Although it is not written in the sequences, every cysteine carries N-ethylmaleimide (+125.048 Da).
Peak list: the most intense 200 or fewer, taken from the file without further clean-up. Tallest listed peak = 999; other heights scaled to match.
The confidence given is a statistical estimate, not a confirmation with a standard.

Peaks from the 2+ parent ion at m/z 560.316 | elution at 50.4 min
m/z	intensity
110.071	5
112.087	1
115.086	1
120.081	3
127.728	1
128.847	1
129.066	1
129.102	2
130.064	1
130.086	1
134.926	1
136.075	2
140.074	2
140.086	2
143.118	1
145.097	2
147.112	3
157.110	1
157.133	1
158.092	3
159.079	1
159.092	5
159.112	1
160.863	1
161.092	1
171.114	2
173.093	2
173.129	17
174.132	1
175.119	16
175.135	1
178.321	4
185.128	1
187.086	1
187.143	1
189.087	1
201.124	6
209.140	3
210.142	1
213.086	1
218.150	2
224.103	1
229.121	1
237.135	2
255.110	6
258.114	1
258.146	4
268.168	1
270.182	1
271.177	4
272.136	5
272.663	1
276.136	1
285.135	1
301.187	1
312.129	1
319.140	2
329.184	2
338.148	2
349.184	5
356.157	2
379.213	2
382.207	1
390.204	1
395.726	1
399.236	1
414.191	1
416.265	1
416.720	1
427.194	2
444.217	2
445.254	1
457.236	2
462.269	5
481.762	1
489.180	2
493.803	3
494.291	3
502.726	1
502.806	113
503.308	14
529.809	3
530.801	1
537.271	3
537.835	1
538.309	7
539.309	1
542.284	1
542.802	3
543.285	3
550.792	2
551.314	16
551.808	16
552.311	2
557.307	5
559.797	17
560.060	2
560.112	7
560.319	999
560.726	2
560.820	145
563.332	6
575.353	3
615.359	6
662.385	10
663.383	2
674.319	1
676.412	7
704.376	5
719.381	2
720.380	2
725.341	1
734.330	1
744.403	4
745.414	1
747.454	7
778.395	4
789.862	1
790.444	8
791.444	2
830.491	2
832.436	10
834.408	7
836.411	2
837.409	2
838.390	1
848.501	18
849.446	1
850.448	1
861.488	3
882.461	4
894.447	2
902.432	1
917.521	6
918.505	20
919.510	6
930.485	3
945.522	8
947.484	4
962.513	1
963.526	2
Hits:
1) DRTALFQIR (prob. 99%)
Matched intensity: 84%
Bonds covered: 8 of 8
Neutral mass: 1118.617 Da
Labelled peaks:
560.319,p++
560.820,p++ isotope
502.806,y8++
848.501,y7
551.808,p-NH3++
175.119,y1
551.314,p-H2O++
503.308,y8++ isotope
832.436,b7
945.522,b8
747.454,y6
676.412,y5
255.110,b2-NH3
917.521,a8
563.332,y4
272.136,b2
704.376,b6
557.307,b5
271.177,y2-NH3
120.081,imm F
494.291,y8-NH3++
158.092,y1-NH3
493.803,y8-H2O++
356.157,b3-NH3
444.217,b4
145.097,TA-CO internal
173.093,TA internal
552.311,p-NH3++ isotope
427.194,b4-NH3
830.491,y7-H2O
416.265,y3
276.136,FQ internal
399.236,y3-NH3
157.133,AL-CO internal
416.720,b7++
185.128,AL internal
157.110,y1-H2O
112.087,imm R-NH3
Apparently also in the isolation window: SLGAQSLLSSR (2+, m/z 559.81): b2 201.124, b3 258.146, b4 329.184, y3 349.184, y4 462.269, y5 575.353, y6 662.385, y7 790.444, y9 918.505

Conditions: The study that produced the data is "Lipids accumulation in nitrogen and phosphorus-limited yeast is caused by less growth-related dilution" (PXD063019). The study covers Yarrowia lipolytica and Rhodotorula toruloides. Recorded for this sample: strain: IFO0880; material: cells; method: label-free data-dependent acquisition, Orbitrap Fusion Lumos. Cleaved with trypsin. Fragmentation technique: HCD.